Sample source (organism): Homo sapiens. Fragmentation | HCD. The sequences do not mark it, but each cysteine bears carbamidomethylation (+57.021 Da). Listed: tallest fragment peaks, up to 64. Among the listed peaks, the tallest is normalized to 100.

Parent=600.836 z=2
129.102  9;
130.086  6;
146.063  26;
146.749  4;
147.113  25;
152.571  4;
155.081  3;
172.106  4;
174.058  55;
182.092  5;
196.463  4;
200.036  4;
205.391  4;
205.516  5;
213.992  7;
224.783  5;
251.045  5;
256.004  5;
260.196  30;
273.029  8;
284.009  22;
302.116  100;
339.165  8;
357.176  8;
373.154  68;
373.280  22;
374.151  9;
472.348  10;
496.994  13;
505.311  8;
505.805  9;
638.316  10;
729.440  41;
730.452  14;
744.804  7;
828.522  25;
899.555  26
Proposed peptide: [+42.0106]-MQAVEQVILK
Estimated confidence: confident
Modifications: acetylation on the N-terminus
Chemical formula: C53H93N13O16S
Monoisotopic mass: 1199.6584 Da
Explained intensity: 68%
Taxon: Homo sapiens
Order taken from the database: V4-Q6
Ion assignments:
129.102	y1-H2O
130.086	y1-NH3
146.063	a1
147.113	y1
174.058	b1
260.196	y2
302.116	b2
339.165	VEQ-H2O internal
357.176	VEQ internal
373.154	b3
373.280	y3
472.348	y4
828.522	y7
899.555	y8